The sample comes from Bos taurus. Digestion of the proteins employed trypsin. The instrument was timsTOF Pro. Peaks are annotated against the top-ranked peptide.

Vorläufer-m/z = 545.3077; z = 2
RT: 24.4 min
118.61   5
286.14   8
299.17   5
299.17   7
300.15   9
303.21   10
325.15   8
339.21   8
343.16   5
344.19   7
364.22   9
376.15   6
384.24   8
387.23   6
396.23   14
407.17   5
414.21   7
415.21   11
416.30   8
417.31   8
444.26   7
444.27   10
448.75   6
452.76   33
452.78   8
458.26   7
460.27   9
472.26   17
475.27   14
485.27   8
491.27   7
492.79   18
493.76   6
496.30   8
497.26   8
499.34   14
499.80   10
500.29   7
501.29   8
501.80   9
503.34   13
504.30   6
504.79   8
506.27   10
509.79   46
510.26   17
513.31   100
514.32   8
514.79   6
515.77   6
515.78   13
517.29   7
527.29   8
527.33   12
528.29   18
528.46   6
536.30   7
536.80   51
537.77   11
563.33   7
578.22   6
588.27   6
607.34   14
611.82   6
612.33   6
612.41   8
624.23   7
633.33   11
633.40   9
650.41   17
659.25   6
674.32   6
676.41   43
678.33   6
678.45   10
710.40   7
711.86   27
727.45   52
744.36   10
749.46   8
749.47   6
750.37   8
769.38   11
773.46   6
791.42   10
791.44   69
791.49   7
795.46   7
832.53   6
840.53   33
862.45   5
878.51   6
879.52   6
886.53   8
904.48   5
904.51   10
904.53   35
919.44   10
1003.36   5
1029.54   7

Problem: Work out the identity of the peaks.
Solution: 513.31 -> parent-CH4SO++, 791.44 -> y6, 727.45 -> y6-CH4SO, 536.80 -> parent-NH3++, 509.79 -> y8++, 676.41 -> y5, 904.53 -> y7, 452.76 -> y7++, 840.53 -> y7-CH4SO, 510.26 -> b5-NH3, 396.23 -> y6++, 499.34 -> y4-CH4SO, 769.38 -> b7-H2O, 303.21 -> y2, 364.22 -> y6-CH4SO++, 527.29 -> b5, 886.53 -> y7-H2O, 416.30 -> y3, 444.26 -> y7-NH3++, 536.30 -> parent-H2O++, 458.26 -> b8++, 299.17 -> b3, 563.33 -> y4, 674.32 -> b6, 343.16 -> internal-NLD

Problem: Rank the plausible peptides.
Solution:
1. ANLDIM[Oxidation]IKR - almost certain, 99%